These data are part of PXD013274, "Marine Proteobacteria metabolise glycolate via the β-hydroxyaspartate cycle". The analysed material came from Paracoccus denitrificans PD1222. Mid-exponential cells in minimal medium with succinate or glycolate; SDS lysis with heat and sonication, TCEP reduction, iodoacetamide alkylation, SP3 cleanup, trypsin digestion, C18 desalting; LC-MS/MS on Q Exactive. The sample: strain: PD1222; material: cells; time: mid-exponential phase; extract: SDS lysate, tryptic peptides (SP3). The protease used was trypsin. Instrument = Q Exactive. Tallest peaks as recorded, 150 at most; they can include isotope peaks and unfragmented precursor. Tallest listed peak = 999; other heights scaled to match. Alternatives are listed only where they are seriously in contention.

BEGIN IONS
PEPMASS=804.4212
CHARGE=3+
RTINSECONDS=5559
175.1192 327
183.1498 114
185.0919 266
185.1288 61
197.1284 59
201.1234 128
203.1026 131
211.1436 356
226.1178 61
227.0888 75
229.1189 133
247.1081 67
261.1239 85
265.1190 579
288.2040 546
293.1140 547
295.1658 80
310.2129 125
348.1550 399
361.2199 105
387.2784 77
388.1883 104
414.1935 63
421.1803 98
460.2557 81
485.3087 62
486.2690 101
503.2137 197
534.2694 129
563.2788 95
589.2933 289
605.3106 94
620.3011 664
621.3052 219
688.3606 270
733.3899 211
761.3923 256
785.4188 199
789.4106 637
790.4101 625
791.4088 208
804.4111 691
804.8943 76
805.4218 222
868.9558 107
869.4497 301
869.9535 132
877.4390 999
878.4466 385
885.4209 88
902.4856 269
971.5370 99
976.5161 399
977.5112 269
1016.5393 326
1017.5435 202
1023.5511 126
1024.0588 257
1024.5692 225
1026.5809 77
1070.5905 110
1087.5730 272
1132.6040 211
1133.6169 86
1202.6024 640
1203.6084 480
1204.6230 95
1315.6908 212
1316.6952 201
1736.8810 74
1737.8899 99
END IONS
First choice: TTYPLVPGHEIAGVVSGIGSDVSR
Confidence: high
Modifications: none; Theoretical neutral mass: 2410.2492 Da; Error: -3.1 ppm; Explained intensity: 36%; Backbone bonds with an ion: 11 of 23; From protein: Alcohol dehydrogenase GroES domain protein (Pden_3212, A1B6Z9); Protein's organism: Paracoccus denitrificans; Neutral mass: 2410.242 Da
Annotated peaks: 175.1192 y1; 185.0919 b2-H2O; 203.1026 b2; 310.2129 int PLV; 348.1550 b3-H2O; 361.2199 y3; 421.1803 int PGHE; 534.2694 int PGHEI; 563.2788 y5; 620.3011 y6; 621.3052 y6 M+1; 733.3899 y7; 868.9558 y18^2+; 877.4390 y9; 878.4466 y9 M+1; 976.5161 y10; 977.5112 y10 M+1; 1023.5511 y21^2+; 1024.0588 y21^2+ M+1; 1024.5692 y21^2+ M+2; 1132.6040 y12; 1133.6169 y12 M+1; 1736.8810 y18; 1737.8899 y18 M+1